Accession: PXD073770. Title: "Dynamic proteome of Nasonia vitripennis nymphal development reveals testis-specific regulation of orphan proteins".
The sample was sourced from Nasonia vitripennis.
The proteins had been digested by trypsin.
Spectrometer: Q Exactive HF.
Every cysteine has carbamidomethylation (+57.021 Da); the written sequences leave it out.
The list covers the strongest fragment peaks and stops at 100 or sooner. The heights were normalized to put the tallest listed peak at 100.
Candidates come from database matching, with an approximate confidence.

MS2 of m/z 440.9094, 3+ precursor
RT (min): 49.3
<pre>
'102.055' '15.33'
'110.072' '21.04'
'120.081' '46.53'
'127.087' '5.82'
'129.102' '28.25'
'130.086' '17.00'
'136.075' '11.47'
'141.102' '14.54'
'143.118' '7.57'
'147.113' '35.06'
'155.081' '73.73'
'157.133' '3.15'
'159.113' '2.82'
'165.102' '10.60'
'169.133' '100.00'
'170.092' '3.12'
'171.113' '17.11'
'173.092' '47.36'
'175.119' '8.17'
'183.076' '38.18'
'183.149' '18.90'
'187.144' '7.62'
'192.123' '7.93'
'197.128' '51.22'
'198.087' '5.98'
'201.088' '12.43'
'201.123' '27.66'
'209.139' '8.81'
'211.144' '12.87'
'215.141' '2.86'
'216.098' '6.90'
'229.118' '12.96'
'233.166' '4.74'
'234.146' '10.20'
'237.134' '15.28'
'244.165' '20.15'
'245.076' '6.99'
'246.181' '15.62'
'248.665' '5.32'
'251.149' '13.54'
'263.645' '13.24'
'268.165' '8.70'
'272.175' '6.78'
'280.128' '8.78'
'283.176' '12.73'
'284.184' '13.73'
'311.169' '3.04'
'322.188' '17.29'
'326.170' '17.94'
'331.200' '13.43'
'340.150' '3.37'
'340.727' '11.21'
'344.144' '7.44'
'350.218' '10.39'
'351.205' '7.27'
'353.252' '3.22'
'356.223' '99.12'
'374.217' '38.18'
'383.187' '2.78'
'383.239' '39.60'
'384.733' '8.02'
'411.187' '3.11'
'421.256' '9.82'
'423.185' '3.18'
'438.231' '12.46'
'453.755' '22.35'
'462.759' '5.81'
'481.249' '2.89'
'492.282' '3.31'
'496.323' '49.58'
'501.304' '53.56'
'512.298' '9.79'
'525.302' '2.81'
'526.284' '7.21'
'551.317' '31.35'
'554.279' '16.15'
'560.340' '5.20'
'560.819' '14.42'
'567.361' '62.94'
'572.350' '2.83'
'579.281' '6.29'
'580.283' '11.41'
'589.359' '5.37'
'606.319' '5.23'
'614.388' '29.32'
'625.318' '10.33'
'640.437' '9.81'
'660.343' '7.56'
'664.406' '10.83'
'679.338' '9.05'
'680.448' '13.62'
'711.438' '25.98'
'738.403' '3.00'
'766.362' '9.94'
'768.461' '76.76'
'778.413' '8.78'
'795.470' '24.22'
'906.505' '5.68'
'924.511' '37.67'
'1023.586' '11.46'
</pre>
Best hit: EAPVEDIALHVK - secure, 99%
Modifications: none; Calculated mass: 1319.7085 Da; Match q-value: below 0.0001; Observed mass: 1319.706 Da; Residues the ladder does not order: E1-A2
Interpreted peaks:
147.113  y1
246.181  y2
383.239  y3
192.123  y3^2+
496.323  y4
248.665  y4^2+
567.361  y5
284.184  y5^2+
680.448  y6
340.727  y6^2+
795.470  y7
924.511  y8
462.759  y8^2+
1023.586  y9
512.298  y9^2+
560.819  y10^2+
374.217  y10^3+
201.088  b2
129.102  y1-H2O
130.086  y1-NH3
906.505  y8-H2O
453.755  y8-H2O^2+
183.076  b2-H2O
280.128  b3-H2O
102.055  a1
173.092  a2
268.165  int(APV)
322.188  int(ALH)
326.170  int(PVE)
344.144  int(VED)
350.218  int(LHV)
421.256  int(ALHV)
554.279  int(PVEDI)
625.318  int(PVEDIA)
110.072  imm. H